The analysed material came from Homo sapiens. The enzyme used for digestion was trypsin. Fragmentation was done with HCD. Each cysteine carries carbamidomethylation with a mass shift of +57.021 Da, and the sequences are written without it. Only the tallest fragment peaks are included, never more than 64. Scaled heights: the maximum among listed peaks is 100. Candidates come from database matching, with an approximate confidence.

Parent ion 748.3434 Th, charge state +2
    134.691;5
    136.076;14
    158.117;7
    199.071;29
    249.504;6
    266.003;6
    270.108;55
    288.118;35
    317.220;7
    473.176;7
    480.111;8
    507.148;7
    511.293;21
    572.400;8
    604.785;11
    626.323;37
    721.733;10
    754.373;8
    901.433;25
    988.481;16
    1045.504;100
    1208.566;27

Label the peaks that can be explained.
y(3) at 317.220 | y(5) at 511.293 | y(6) at 626.323 | y(9) at 988.481 | y(10) at 1045.504 | y(11) at 1208.566 | y(11)^2 at 604.785 | b(3) at 288.118 | b(2)-H2O at 199.071 | b(3)-H2O at 270.108 | immonium Y at 136.076

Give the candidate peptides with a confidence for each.
DTAYGSFQN(deam)GHGIK
Reliability: secure, 99%

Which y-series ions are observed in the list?
y3, y5, y6, y9, y10 and y11.

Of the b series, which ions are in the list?
b3.